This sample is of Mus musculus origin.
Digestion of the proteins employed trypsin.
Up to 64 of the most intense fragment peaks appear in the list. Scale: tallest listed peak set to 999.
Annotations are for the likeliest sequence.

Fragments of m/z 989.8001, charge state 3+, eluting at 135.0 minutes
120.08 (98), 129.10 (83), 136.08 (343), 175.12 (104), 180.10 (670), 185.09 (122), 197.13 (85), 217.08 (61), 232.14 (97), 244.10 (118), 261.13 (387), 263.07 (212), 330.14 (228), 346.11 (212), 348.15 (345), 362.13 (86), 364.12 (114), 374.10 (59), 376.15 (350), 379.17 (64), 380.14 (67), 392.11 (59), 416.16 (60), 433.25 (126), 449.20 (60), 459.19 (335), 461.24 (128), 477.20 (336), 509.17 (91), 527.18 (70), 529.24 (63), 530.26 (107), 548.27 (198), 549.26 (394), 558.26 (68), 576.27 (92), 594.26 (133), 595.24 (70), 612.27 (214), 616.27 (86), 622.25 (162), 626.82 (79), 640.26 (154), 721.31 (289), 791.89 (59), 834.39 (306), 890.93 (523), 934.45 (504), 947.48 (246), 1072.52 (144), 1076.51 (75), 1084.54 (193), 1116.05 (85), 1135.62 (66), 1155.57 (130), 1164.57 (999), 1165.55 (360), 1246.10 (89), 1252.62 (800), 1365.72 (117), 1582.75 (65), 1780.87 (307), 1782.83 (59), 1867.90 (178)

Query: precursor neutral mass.
Neutral mass: 2966.378 Da; formula: (m/z − 1.00728) × 3.

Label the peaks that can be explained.
175.12 (y1), 232.14 (y2), 549.26 (y4), 721.31 (y6), 834.39 (y7), 947.48 (y8), 1084.54 (y9), 1155.57 (y10), 1252.62 (y11), 626.82 (y11^2), 1365.72 (y12), 1582.75 (y14), 791.89 (y14^2), 1780.87 (y16), 890.93 (y16^2), 1867.90 (y17), 934.45 (y17^2), 1072.52 (y19^2), 1116.05 (y20^2), 1164.57 (y21^2), 1246.10 (y22^2), 261.13 (b2), 376.15 (b3), 477.20 (b4), 640.26 (b5), 197.13 (b2-CH4SO), 459.19 (b4-H2O), 576.27 (b5-CH4SO), 622.25 (b5-H2O), 348.15 (a3), 449.20 (a4), 612.27 (a5), 185.09 (int(PS)), 217.08 (int(DT)), 263.07 (int(M[Oxidation]D)), 346.11 (int(M[Oxidation]DT-H2O)), 362.13 (int(DTY-H2O)), 364.12 (int(M[Oxidation]DT)), 380.14 (int(DTY)), 416.16 (int(PTGC[Carbamidomethyl])), 461.24 (int(PSYI)), 527.18 (int(M[Oxidation]DTY)), 529.24 (int(PTGC[Carbamidomethyl]L)), 548.27 (int(PSYIS)), 136.08 (Imm-Y)

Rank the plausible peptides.
* LM[Oxidation]DTYPSYISPTGC[Carbamidomethyl]LPAHLLGDMWGR (very high)

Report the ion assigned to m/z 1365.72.
Identity of m/z 1365.72: y12 - the last 12 residues (LPAHLLGDMWGR), charge 1+.

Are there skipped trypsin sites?
Zero.